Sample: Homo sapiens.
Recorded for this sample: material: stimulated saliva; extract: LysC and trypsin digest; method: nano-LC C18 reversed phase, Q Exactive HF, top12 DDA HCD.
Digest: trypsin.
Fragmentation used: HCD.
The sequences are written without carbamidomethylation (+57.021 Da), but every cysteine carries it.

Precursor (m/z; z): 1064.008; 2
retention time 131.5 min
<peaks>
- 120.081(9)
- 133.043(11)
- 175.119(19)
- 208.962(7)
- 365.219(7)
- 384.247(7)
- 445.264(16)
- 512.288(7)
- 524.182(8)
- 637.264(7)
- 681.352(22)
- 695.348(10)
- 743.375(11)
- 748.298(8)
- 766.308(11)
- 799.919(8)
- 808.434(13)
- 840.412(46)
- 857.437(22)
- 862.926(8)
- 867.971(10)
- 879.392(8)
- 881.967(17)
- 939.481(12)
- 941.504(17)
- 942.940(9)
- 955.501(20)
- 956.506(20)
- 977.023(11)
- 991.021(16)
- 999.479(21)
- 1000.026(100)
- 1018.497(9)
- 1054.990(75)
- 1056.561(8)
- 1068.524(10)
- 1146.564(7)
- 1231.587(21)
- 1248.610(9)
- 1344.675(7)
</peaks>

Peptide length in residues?
16 residues long.

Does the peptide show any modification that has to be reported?
Yes, report deamidation on Q1.

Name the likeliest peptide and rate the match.
Q(deam)LCSFEIYEVPWENRR
Probability correct: 99%
Other possibilities: -

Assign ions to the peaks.
y1 +R = 175.119, y3 +NR = 445.264, y6 +PWE = 857.437, y7 +V = 956.506, y9 +YE = 1248.610, y10 2+ +I = 681.352, y13 2+ +SFE = 862.926, y14 2+ +C = 942.940, y15 2+ +L = 999.479, b5 = 637.264, b6 +E = 766.308, b7 +I = 879.392, y6-NH3 = 840.412, y7-NH3 = 939.481, y8-NH3 = 1068.524, y9-NH3 = 1231.587, y10-NH3 = 1344.675, b6-H2O = 748.298, precursor-H2O 2+ = 1054.990, internal CSFE = 524.182, immonium F = 120.081, immonium C(cam) = 133.043

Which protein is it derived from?
Cystatin-SN (CST1, P01037), residues 116 to 131.

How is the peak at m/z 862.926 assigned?
m/z 862.926 is due to y13 2+, that is, the last 13 residues (SFEIYEVPWENRR), charge 2+.

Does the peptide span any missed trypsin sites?
No cut occurred after R15, so the count is 1.